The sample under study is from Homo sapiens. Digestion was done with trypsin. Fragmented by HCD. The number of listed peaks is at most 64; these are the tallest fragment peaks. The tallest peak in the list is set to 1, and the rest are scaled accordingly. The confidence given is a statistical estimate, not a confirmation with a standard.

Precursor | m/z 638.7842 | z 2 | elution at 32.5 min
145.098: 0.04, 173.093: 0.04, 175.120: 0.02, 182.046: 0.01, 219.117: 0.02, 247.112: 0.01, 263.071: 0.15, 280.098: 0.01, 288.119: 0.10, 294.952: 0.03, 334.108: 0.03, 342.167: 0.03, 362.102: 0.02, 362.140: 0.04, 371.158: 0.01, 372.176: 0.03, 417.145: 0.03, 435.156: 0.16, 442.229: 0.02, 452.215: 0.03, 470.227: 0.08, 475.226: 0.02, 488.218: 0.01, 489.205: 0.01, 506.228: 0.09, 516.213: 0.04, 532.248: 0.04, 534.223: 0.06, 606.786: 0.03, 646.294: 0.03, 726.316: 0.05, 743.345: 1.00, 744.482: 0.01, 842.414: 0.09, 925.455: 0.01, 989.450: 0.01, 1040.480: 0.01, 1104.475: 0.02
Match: TADM(ox)VPNGGGGER
Posterior probability: 99%
Lower-ranked matches: none found
Calculated mass: 1275.5514 Da
Precursor error: +1.9 ppm
Intensity explained: 92%
Bonds covered: 8 of 12
Protein match: Protein FAM163A (FAM163A, Q96GL9)
Residues the ladder does not order: T1-A2, G9-E12
Assigned peaks: y1 (175.120) | y5 (475.226) | y6 (532.248) | y7 (646.294) | y8 (743.345) | y8(2+) (372.176) | y9 (842.414) | y10 (989.450) | y11 (1104.475) | b2 (173.093) | b3 (288.119) | b4 (435.156) | b5 (534.223) | y8-17 (726.316) | y10-64 (925.455) | y11-64 (1040.480) | b4-64 (371.158) | b4-18 (417.145) | b5-64 (470.227) | b5-18 (516.213) | a2 (145.098) | a5 (506.228) | precursor-64(2+) (606.786) | int M(ox)V-28 (219.117) | int M(ox)V (247.112) | int DM(ox) (263.071) | int ADM(ox) (334.108) | int DM(ox)V (362.140)